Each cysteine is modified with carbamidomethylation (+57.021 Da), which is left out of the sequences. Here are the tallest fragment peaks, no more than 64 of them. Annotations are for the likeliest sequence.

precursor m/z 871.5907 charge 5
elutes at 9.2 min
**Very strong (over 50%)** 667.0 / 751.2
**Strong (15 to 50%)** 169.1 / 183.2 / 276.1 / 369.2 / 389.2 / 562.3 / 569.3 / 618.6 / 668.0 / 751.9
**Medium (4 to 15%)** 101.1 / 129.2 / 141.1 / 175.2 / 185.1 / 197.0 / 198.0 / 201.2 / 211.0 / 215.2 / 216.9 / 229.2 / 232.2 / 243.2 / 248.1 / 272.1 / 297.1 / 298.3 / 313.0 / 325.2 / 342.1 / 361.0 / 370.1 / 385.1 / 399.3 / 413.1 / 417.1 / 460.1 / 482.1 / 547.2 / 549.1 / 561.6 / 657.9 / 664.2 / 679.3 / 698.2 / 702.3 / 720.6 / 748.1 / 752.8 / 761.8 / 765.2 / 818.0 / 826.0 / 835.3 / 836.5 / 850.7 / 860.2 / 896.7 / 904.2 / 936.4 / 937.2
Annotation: 175.2 [y1], 482.1 [y4], 569.3 [y5], 936.4 [y8], 667.0 [y12 2+], 702.3 [y13 2+], 751.2 [y14 2+], 276.1 [b2], 389.2 [b3], 460.1 [b4], 547.2 [b5], 248.1 [a2], 679.3 [a6], 835.3 [b7 or y7]
Proposed peptide: CDLASCQSTRPMLETDAEAGDSAQCVPAPLGETHESHAVR - 0.90
Mods: only the fixed ones | Formula: C175H281N55O67S4 | Calculated monoisotopic mass: 4352.9155 Da | Mass error: +0.4 ppm | Explained intensity: 38% | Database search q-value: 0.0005 | Residues the ladder does not order: C1-D2, C6-V26, P29-E32, T33-E35, H37-V39

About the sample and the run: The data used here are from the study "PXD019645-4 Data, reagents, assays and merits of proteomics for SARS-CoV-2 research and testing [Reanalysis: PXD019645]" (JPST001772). Protein digestion was performed with trypsin. The measurements were made on Orbitrap Fusion Lumos. Fragment m/z values are accurate only to about 0.5.